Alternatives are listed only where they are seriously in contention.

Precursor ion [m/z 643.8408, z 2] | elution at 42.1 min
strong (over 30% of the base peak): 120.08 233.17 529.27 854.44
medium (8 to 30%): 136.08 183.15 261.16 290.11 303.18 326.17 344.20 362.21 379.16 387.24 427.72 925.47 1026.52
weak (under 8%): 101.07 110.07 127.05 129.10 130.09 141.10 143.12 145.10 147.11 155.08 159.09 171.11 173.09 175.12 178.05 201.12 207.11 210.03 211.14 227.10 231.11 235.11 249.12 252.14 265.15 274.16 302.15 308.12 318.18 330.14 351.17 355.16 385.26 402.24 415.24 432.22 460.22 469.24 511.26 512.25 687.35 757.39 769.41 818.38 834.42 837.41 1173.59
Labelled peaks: immonium F (120.08); int. TA-CO (145.10); int. TA-H2O (155.08); int. TA (173.09); y1 (175.12); int. PI-CO (183.15); int. PI (211.14); int. PE (227.10); int. FT-H2O (231.11); a2 (233.17); int. FT (249.12); b2 (261.16); y3 (303.18); int. PID (326.17); b3-H2O (344.20); int. PEGA (355.16); b3 (362.21); b4-H2O (415.24); y8++ (427.72); y4 (432.22); y5-H2O (511.26); y5-NH3 (512.25); y5 (529.27); y7 (757.39); y8-NH3 (837.41); y8 (854.44); y9 (925.47); y10 (1026.52); y11 (1173.59)
Plausible peptides:
1. LFTAPIDPEGAR: 99%
Intensity explained: 78%
Backbone bonds with an ion: 9 of 11
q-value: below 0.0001
Precursor neutral mass: 1285.667 Da
Order not shown by the fragments: I6-D7, G10-A11

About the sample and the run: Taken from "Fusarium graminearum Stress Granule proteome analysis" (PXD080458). The sample under study is from Fusarium graminearum. Sample conditions: extract: stress granule-enriched fraction. Protease for the digest: trypsin. MS used: Q Exactive.